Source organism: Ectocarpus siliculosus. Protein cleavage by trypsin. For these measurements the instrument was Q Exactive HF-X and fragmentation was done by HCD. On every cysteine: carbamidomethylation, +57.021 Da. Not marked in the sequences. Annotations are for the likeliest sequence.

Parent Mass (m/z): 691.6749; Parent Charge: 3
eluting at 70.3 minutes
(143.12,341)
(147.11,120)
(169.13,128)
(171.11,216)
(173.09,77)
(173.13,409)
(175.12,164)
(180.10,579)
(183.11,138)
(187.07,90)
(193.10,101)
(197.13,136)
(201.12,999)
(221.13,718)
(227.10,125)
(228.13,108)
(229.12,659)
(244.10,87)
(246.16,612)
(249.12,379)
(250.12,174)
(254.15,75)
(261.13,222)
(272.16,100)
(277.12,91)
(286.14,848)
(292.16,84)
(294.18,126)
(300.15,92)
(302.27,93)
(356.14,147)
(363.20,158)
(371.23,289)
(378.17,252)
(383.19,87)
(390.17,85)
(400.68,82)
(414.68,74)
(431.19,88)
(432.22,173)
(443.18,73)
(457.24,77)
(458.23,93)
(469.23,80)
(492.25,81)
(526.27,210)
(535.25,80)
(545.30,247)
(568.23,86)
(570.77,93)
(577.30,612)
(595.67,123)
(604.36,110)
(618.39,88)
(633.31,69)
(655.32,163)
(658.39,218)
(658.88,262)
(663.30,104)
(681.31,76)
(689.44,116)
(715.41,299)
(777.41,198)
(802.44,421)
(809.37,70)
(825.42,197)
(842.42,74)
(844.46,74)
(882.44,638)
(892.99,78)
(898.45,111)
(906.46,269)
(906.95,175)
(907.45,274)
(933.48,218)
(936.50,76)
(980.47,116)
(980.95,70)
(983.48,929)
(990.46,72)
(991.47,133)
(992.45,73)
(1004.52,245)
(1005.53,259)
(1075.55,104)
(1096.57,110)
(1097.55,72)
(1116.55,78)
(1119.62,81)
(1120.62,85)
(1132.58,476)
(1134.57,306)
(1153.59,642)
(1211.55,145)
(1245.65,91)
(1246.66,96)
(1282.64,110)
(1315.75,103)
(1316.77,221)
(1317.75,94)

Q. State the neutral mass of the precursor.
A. Computed: 2072.003 Da. Method: (m/z − 1.00728) × 3.

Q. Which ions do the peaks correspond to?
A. 175.12 -> y1 +R, 246.16 -> y2 +A, 432.22 -> y4 +AD, 545.30 -> y5 +I, 658.39 -> y6 +L, 715.41 -> y7 +G, 802.44 -> y8 +S, 933.48 -> y9 +M, 1004.52 -> y10 +A, 1075.55 -> y11 +A, 1132.58 -> y12 +G, 1245.65 -> y13 +I, 842.42 -> y17 2+, 906.95 -> y18 2+ +E, 980.47 -> y19 2+ +M(+15.99), 261.13 -> b2 +IM(+15.99), 390.17 -> b3 +E, 414.68 -> b7 2+, 535.25 -> b10 2+ +IGA, 570.77 -> b11 2+ +A, 458.23 -> y9-H2O 2+, 197.13 -> b2-CH4SO, 300.15 -> internal IAD, 371.23 -> internal SGLI, 907.45 -> y18 2+ iso1, 1005.53 -> y10 iso1, 1246.66 -> y13 iso1

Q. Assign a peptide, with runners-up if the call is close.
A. IM(+15.99)EVDSHIGAAMSGLIADAR [near certain]